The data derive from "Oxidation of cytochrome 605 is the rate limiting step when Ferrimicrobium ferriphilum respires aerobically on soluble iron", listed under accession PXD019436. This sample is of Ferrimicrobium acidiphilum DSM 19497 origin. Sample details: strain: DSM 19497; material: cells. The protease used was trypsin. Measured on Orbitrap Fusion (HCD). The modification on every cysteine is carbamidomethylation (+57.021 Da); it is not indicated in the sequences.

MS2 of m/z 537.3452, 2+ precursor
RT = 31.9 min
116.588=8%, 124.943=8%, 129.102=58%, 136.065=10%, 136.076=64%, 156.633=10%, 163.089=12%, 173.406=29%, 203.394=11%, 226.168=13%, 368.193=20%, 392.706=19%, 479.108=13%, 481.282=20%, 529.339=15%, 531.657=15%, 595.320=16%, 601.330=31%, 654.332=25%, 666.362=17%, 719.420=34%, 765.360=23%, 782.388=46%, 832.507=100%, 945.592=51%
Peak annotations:
| m/z | ion |
|---|---|
| 832.51 | y7 |
| 945.59 | y8 |
| 719.42 | y6 |
ID: KIIGNLFIR
Posterior probability: 0.90
Competing matches: none
Mods: none
Calculated mass: 1072.6757 Da
Error: +0.1 ppm
Share of listed intensity explained: 28%
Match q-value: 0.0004
Source protein: GMP synthase [glutamine-hydrolyzing] (guaA, A0A0D8FXT2)
Protein's organism: Ferrimicrobium acidiphilum
Residues the ladder does not order: G4-R9